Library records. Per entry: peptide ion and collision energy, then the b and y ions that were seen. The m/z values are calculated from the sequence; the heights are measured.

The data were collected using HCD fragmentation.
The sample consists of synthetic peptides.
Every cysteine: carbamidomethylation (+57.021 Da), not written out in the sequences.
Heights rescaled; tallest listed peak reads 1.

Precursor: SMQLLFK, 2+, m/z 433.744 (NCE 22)
• 147.113 / 0.08 (y1)
• 219.080 / 0.28 (b2)
• 294.181 / 0.16 (y2)
• 324.708 / 0.05 (y5(2+))
• 347.138 / 0.09 (b3)
• 390.228 / 0.12 (y6(2+))
• 407.265 / 0.10 (y3)
• 460.222 / 0.06 (b4)
• 520.349 / 0.23 (y4)
• 573.307 / 0.04 (b5)
• 648.408 / 1.00 (y5)
• 720.375 / 0.02 (b6)
• 779.448 / 0.07 (y6)

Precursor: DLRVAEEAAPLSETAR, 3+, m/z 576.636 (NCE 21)
• 387.211 / 1.00 (y7(2+))
• 407.209 / 0.06 (b7(2+))
• 422.730 / 0.11 (y8(2+))
• 442.727 / 0.41 (b8(2+))
• 476.246 / 0.04 (y4)
• 478.246 / 0.29 (b9(2+))
• 526.772 / 0.05 (b10(2+))
• 563.278 / 0.13 (y5)
• 626.830 / 0.02 (b12(2+))
• 676.362 / 0.05 (y6)
• 684.367 / 0.02 (b6)
• 773.415 / 0.78 (y7)
• 813.410 / 0.09 (b7)
• 844.452 / 0.04 (y8)
• 884.447 / 0.23 (b8)
• 955.484 / 0.54 (b9)

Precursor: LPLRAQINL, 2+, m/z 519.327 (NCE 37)
• 132.102 / 0.20 (y1)
• 211.144 / 0.12 (b2)
• 246.145 / 0.23 (y2)
• 324.228 / 0.01 (b3)
• 340.216 / 0.28 (b6(2+))
• 359.229 / 0.01 (y3)
• 396.758 / 0.02 (b7(2+))
• 453.780 / 0.02 (b8(2+))
• 462.785 / 0.04 (y8(2+))
• 480.329 / 0.08 (b4)
• 551.366 / 0.07 (b5)
• 679.425 / 1.00 (b6)
• 714.426 / 0.10 (y6)
• 792.509 / 0.31 (b7)
• 827.510 / 0.24 (y7)
• 906.552 / 0.24 (b8)
• 924.562 / 0.57 (y8)

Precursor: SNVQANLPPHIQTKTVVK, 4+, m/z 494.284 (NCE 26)
• 147.113 / 0.05 (y1)
• 202.082 / 0.36 (b2)
• 246.181 / 0.02 (y2)
• 301.151 / 0.12 (b3)
• 416.587 / 0.18 (y11(3+))
• 429.209 / 0.03 (b4)
• 515.975 / 0.04 (y14(3+))
• 527.324 / 0.08 (y9(2+))
• 558.661 / 0.06 (y15(3+))
• 575.851 / 0.20 (y10(2+))
• 591.684 / 0.05 (y16(3+))
• 614.289 / 0.05 (b6)
• 624.377 / 1.00 (y11(2+))
• 680.919 / 0.12 (y12(2+))
• 727.373 / 0.03 (b7)
• 737.941 / 0.09 (y13(2+))
• 773.459 / 0.22 (y14(2+))
• 837.489 / 0.01 (y15(2+))
• 916.583 / 0.02 (y8)

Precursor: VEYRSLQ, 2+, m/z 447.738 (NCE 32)
• 147.076 / 0.17 (y1)
• 229.118 / 0.14 (b2)
• 260.160 / 0.02 (y2)
• 274.645 / 0.01 (b4(2+))
• 503.294 / 0.07 (y4)
• 548.283 / 0.05 (b4)
• 635.315 / 0.08 (b5)
• 666.357 / 1.00 (y5)
• 748.399 / 0.07 (b6)
• 795.400 / 0.72 (y6)

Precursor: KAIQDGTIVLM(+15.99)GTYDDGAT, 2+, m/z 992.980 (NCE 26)
• 120.066 / 0.04 (y1)
• 191.103 / 0.02 (y2)
• 200.139 / 0.04 (b2)
• 313.223 / 0.15 (b3)
• 363.151 / 0.05 (y4)
• 441.282 / 0.08 (b4)
• 463.769 / 0.04 (b9(2+))
• 478.178 / 0.07 (y5)
• 520.311 / 0.03 (b10(2+))
• 556.309 / 0.23 (b5)
• 593.829 / 0.10 (b11(2+))
• 613.330 / 0.05 (b6)
• 641.241 / 0.17 (y6)
• 672.863 / 0.06 (b13(2+))
• 714.378 / 0.15 (b7)
• 742.289 / 0.05 (y7)
• 799.310 / 0.17 (y8)
• 811.908 / 0.04 (b15(2+))
• 827.462 / 0.65 (b8)
• 897.933 / 0.09 (b17(2+))
• 926.531 / 1.00 (b9)
• 933.451 / 0.12 (b18(2+))
• 946.346 / 0.21 (y9)
• 1039.615 / 0.51 (b10)
• 1059.430 / 0.32 (y10)
• 1158.498 / 0.08 (y11)
• 1186.650 / 0.42 (b11)
• 1243.672 / 0.05 (b12)
• 1344.719 / 0.12 (b13)
• 1507.782 / 0.05 (b14)